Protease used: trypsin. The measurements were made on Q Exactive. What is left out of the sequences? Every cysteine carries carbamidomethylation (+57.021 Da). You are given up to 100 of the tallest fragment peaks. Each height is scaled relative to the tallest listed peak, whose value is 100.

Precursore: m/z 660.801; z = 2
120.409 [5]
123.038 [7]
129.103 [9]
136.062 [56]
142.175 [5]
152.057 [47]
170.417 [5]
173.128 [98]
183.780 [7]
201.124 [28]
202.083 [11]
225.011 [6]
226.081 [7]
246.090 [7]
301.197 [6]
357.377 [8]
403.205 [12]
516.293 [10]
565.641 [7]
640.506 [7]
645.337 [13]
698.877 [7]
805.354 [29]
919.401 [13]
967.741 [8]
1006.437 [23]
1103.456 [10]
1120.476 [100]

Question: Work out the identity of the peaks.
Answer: 403.205 y3 | 516.293 y4 | 645.337 y5 | 805.354 y6 | 919.401 y7 | 1006.437 y8 | 1120.476 y9 | 201.124 b2 | 1103.456 y9-NH3 | 173.128 a2 | 202.083 NS internal

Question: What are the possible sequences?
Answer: TVNSNCEINNR
Probability correct: 99%

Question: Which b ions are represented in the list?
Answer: b2.

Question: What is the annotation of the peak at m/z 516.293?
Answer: m/z 516.293 is y4: the last 4 residues (INNR), charge 1+.